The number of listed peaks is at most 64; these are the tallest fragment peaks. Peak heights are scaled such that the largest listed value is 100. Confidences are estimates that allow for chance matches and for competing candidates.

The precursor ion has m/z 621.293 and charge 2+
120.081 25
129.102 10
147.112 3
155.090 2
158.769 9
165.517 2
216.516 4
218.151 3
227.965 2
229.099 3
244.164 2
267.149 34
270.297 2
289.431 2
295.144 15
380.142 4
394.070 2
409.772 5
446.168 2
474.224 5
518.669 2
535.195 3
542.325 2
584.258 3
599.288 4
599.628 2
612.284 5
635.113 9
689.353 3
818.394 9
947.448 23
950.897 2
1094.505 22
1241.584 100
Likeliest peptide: FFEEEQERK [99%]
Elemental formula: C55H80N14O19 | Explained intensity: 78% | Cleavages seen: 5 of 8 | From protein: Trafficking kinesin-binding protein 1 (TRAK1, Q9UPV9) | Protein positions: 515-523 | Organism: Homo sapiens | Measured neutral mass: 1240.571 Da
Assigned peaks:
immonium F: 120.08
y1-H2O: 129.10
y1: 147.11
a2: 267.15
b2: 295.14
y7++: 474.22
prec-H2O++: 612.28
y5: 689.35
y6: 818.39
y7: 947.45
y8: 1094.51
prec: 1241.58

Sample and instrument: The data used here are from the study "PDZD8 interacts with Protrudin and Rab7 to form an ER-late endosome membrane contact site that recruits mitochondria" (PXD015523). Species sampled: Homo sapiens. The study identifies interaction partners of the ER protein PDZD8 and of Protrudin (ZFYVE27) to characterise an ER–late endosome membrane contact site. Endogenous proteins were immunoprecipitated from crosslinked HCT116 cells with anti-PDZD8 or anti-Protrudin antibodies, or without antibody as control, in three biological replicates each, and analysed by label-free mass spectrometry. Sample details: strain: HCT116; material: cells; treatment: DSP crosslinking; extract: immunoprecipitation, on-bead tryptic digest. Proteins were cut into peptides with trypsin. Tandem mass spectra were obtained on Q Exactive Plus. Fragments with a clear isotope pattern were recalculated as singly charged ions.